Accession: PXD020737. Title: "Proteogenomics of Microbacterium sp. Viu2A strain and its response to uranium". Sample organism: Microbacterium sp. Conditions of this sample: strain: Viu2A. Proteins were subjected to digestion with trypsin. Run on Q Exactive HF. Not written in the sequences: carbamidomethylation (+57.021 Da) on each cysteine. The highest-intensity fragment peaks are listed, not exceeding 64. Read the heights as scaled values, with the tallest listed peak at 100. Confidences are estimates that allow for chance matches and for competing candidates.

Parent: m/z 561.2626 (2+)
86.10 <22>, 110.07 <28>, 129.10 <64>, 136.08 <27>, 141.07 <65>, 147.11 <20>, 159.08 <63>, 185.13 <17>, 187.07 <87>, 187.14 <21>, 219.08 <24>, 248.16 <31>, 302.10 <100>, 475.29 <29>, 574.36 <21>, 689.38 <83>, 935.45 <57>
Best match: ADDMDVNITK (very high)
Modified residues: none
Monoisotopic mass: 1120.5070 Da
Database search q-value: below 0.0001
Stretches of unproven order: A1-D2, N7-I8
Peak assignments:
  302.10 b3
  187.07 b2
  689.38 y6
  129.10 y1-H2O
  159.08 a2
  935.45 y8
  248.16 y2
  475.29 y4
  86.10 Imm-L/I
  574.36 y5
  147.11 y1